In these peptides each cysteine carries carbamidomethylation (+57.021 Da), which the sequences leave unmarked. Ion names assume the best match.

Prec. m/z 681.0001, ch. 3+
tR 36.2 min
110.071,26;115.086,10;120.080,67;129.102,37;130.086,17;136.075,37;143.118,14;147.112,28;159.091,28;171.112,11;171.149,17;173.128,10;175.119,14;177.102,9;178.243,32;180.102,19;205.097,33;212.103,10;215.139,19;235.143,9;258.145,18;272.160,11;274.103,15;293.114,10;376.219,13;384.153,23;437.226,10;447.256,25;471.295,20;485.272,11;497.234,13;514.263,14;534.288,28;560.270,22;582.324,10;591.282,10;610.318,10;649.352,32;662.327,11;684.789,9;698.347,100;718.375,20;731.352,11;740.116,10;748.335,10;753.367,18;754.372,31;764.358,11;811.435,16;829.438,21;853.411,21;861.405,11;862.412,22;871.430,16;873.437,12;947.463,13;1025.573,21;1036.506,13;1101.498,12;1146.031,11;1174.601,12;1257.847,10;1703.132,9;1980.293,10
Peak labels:
mz,ion
147.112,y(1)+ +K
376.219,y(3)+ +TQ
447.256,y(4)+ +A
649.352,y(6)+ +TT
873.437,y(8)+ +HS
437.226,y(8)++
1174.601,y(11)+ +TTV
754.372,y(14)++ +GLM(diox)
862.412,y(16)++ +TD
947.463,y(18)++ +GI
205.097,b(2)+ +FG
591.282,b(6)+
129.102,y(1)-H2O+
130.086,y(1)-NH3+
258.145,y(2)-NH3+
180.102,y(3)-NH3++
718.375,y(7)-H2O+
853.411,y(16)-H2O++
177.102,a(2)+
272.160,int. GIT
274.103,int. TDG
110.071,immonium H
120.080,immonium F
Suggested sequence: FGITDGLM(diox)TTVHSTTATQK (prob. 0.90)
PTMs: dioxidation on M8; Formula: C86H141N23O32S; Calculated mass: 2039.9834 Da; Bonds covered: 11 of 18; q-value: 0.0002; Observed mass: 2039.978 Da; Stretches of unproven order: T4-D5, L7-M8, T9-V11, H12-S13, T17-Q18

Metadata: Species: Prevotella intermedia ATCC 25611 = DSM 20706. The sample: strain: ATCC 25611; medium: brain-heart infusion and tryptic soy broth with hemin, vitamin K and cysteine; time: 24 h growth. The proteins underwent trypsin digestion. Acquisition was done on Orbitrap Fusion Lumos.